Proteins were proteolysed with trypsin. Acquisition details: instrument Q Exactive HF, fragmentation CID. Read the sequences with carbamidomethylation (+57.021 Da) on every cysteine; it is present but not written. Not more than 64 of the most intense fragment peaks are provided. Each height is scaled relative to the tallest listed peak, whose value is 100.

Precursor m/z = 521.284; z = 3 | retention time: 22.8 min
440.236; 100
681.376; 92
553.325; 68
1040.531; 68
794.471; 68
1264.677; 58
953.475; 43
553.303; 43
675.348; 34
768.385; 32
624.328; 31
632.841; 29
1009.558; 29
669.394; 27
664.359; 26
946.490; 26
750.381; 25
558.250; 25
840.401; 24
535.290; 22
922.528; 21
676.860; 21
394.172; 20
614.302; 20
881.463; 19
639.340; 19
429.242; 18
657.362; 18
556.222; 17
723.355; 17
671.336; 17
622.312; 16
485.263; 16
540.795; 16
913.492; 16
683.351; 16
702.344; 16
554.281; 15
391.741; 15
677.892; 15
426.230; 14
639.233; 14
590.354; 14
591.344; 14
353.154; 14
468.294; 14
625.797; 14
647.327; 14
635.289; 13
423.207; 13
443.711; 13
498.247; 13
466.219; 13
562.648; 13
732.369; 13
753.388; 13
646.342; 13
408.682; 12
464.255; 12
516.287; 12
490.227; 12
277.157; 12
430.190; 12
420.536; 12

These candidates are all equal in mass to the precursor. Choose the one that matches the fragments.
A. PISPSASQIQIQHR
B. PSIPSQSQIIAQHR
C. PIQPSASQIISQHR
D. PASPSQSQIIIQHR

The answer is A. Matching b and y ions: 12 for A, 4 for B, 1 for C and 2 for D.

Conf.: confident, 99%
Ions assigned: y3 at 440.236; y4 at 553.325; y5 at 681.376; y6 at 794.471; y7 at 922.528; y8 at 1009.558; y9^2 at 540.795; y11 at 1264.677; y11^2 at 632.841; b6 at 553.303; b8 at 768.385; b9 at 881.463; y3-17 at 423.207; y5-17 at 664.359; y11-17^2 at 624.328; b5-18 at 464.255; b6-18 at 535.290; b7-18 at 622.312; b8-18 at 750.381